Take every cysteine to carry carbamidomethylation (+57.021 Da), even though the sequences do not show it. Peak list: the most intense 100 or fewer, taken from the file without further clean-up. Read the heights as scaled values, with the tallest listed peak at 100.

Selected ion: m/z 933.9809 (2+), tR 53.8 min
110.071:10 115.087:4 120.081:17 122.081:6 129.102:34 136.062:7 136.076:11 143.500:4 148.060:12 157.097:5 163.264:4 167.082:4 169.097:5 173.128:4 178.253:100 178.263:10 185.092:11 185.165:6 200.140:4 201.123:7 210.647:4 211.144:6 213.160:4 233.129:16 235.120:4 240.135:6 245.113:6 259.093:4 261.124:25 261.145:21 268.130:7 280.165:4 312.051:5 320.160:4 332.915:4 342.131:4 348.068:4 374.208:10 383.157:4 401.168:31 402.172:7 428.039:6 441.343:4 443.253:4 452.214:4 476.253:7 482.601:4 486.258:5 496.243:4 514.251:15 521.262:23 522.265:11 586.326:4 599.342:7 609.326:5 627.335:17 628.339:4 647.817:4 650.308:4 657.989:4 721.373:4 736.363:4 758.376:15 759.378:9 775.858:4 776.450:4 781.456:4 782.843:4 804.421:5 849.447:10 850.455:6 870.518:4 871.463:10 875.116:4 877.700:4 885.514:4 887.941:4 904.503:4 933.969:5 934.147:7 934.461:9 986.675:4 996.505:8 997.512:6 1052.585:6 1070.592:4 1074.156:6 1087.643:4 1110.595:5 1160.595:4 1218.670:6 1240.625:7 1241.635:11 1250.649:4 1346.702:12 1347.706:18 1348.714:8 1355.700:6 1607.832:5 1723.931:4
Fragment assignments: y1 148.060 | y2 261.145 | y4 521.262 | y5 650.308 | y8 996.505 | y10 1240.625 | b2 185.092 | b4 401.168 | b5 514.251 | b6 627.335 | b7 758.376 | b8 871.463 | b10 1070.592 | b12 1346.702 | b2-H2O 167.082 | b3-H2O 268.130 | b4-H2O 383.157 | b5-H2O 496.243 | b10-H2O 1052.585 | a2 157.097 | a5 486.258 | a6 599.342 | internal PYL 374.208 | internal TDLL 443.253 | internal KAFE 476.253 | F immonium 120.081 | Y immonium 136.076 | b4 M+1 402.172 | y4 M+1 522.265 | b6 M+1 628.339 | b7 M+1 759.378 | y8 M+1 997.512 | b12 M+1 1347.706 | b12 M+2 1348.714
Top hit: PSTDLLMLKAFEPYLE (99%)
Elemental formula: C87H135N17O26S | Theoretical neutral mass: 1865.9485 Da | Share of listed intensity explained: 42% | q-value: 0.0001 | Species: Homo sapiens | Measured neutral mass: 1865.947 Da | Stretches of unproven order: P1-S2, T3-D4, K9-A10, P13-Y14

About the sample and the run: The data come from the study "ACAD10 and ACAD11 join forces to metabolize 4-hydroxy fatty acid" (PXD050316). Species sampled: Homo sapiens. Sample conditions: material: cell lysate affinity pull-down; extract: anti-HA pull-down. Protease used: Glu-C. Fragmentation was carried out by HCD, with Orbitrap Fusion Lumos as the instrument.